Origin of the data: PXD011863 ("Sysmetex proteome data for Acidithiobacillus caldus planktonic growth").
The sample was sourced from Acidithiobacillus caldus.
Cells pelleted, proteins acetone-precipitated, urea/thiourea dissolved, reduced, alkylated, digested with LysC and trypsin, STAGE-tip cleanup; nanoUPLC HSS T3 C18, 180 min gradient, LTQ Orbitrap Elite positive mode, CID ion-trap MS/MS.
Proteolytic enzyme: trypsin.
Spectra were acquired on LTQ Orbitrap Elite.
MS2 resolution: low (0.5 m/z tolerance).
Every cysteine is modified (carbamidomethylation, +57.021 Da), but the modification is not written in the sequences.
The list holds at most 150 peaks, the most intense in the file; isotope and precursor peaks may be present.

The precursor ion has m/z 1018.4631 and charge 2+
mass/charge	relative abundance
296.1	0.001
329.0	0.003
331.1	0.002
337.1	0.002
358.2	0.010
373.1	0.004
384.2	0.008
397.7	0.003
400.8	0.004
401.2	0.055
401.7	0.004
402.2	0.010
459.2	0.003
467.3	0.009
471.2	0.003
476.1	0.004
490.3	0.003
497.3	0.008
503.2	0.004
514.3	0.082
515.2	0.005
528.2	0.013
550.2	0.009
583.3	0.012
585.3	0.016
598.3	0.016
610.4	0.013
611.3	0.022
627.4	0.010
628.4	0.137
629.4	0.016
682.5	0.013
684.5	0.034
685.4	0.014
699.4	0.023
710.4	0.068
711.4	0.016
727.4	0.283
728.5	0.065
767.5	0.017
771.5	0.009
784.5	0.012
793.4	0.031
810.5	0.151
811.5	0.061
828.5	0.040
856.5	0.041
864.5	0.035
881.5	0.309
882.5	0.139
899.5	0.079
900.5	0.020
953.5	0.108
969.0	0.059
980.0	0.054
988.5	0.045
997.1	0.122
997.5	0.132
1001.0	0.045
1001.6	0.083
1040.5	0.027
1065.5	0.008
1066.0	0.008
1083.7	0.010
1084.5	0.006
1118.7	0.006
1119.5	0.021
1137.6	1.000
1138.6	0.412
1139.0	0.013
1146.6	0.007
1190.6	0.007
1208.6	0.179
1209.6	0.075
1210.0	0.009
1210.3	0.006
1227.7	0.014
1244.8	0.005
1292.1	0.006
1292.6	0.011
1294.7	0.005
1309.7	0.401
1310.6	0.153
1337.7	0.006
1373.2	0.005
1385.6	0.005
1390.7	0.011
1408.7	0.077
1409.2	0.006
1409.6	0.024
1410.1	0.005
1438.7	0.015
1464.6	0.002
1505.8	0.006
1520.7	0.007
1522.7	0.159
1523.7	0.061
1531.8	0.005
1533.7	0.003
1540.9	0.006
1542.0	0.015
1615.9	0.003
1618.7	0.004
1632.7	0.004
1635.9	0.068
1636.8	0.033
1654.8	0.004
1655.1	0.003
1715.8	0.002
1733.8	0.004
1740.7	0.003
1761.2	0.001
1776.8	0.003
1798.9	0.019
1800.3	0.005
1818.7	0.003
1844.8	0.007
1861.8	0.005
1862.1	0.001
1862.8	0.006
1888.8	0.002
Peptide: (carb)-GHYLNVTAPSPEEMYER (confidence 90%)
Modified residues: carbamylation on the N-terminus; Error: +0.5 ppm; Matched intensity: 72%; From protein: Ribulose bisphosphate carboxylase large chain (cbbL, A0A1E7YS71); Neutral mass: 2034.912 Da
Labelled peaks:
  856.5 y6
  953.5 y7 +P
  1040.5 y8 +S
  1137.6 y9 +P
  1208.6 y10 +A
  1309.7 y11 +T
  1408.7 y12 +V
  1522.7 y13 +N
  1635.9 y14 +L
  401.2 b3 +(carb)-GHY
  514.3 b4 +L
  628.4 b5 +N
  828.5 b7 +VT
  899.5 b8 +A
  1119.5 y9-H2O
  611.3 b5-NH3
  810.5 b7-H2O
  881.5 b8-H2O
  699.4 a6
  727.4 b6 or y5
  515.2 b4 M+1
  629.4 b5 M+1
  900.5 b8 M+1
  1138.6 y9 M+1
  1209.6 y10 M+1
  1310.6 y11 M+1
  1523.7 y13 M+1
  1636.8 y14 M+1